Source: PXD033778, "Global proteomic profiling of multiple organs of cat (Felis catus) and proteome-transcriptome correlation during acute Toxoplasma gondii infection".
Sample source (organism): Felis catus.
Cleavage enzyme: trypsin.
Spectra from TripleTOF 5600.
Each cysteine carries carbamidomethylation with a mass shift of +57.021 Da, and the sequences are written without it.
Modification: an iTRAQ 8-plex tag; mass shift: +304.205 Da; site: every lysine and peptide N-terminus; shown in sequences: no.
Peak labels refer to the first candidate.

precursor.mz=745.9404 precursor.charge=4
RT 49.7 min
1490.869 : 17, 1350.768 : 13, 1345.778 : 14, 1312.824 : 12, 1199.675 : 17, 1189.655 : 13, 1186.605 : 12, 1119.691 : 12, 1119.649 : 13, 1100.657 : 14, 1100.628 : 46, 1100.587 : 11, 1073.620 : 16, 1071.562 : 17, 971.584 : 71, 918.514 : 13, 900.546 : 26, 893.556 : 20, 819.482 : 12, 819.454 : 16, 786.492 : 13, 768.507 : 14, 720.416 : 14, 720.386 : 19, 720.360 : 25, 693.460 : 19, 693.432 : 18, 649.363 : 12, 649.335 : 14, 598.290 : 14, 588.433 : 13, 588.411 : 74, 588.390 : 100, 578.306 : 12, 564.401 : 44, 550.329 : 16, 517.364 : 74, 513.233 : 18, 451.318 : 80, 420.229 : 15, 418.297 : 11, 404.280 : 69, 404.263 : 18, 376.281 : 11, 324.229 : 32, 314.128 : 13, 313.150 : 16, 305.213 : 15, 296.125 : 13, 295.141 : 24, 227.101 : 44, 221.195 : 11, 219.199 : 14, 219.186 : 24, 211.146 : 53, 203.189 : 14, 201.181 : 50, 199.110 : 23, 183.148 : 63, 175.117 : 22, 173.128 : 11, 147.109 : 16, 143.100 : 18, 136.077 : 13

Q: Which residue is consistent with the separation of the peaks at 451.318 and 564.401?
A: The residue matching the gap of 113.083 is leucine or isoleucine (L/I), residue mass 113.084.

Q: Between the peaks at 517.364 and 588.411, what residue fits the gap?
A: A difference of 71.047 is observed; it matches alanine (A), residue mass 71.037.

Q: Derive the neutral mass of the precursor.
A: By the relation M = (m/z − 1.00728) × 4, M is 2979.732 Da.

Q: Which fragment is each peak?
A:
- 451.318: y_1 +K
- 564.401: y_2 +L
- 693.432: y_3 +E
- 893.556: y_5 +SL
- 1119.649: y_7 +PE
- 1345.778: y_9 +PE
- 404.280: b_1 +V
- 517.364: b_2 +I
- 588.411: b_3 +A
- 786.492: b_5 +PT
- 900.546: b_6 +N
- 971.584: b_7 +A
- 1100.628: b_8 +E
- 1199.675: b_9 +V
- 768.507: b_5-H2O
- 376.281: a_1
- 1490.869: precursor++
- 295.141: PTN-H2O internal
- 313.150: PTN internal
- 324.229: LPI internal
- 513.233: PTNAE internal
- 305.213: cleaved tag

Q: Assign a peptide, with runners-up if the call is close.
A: VIAPTNAEVLPILPEPESLELK
P(correct): 0.99
Also possible: none close

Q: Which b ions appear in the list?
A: b1, b2, b3, b5, b6, b7, b8 and b9.

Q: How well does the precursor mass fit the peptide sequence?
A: -1.1 ppm, based on a calculated m/z of 745.9412.

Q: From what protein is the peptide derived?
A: MAP kinase-activating death domain protein (MADD, A0ABI7YS92), residues 404 to 425.

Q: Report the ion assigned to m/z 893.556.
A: m/z 893.556 corresponds to y_5, i.e. the last 5 residues (SLELK), charge 1+.